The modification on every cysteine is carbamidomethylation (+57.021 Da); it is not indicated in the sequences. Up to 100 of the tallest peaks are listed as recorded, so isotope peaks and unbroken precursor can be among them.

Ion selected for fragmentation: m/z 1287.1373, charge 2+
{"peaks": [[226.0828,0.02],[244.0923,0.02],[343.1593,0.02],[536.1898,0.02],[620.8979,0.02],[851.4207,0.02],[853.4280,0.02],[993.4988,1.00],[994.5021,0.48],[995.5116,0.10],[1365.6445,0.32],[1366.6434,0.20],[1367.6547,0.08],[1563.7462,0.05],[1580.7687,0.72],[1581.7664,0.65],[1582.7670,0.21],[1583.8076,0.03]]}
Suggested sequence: KYNIMAFNAADKVNFATWNQAR (about even, 60%); alternatively other (about even, 40%)
Identified fragments: b7-NH3 851.4207; y15 2+ 853.4280; y8 993.4988; y8 iso1 994.5021; y8 iso2 995.5116; b14-NH3 1563.7462; b14 1580.7687; b14 iso1 1581.7664; b14 iso2 1582.7670

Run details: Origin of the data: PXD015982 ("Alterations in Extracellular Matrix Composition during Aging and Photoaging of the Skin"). Biological source: Homo sapiens. The sample: material: skin, inner arm (sun-protected). The protein sample was treated with trypsin for digestion. Instrument for these spectra: LTQ Orbitrap Velos.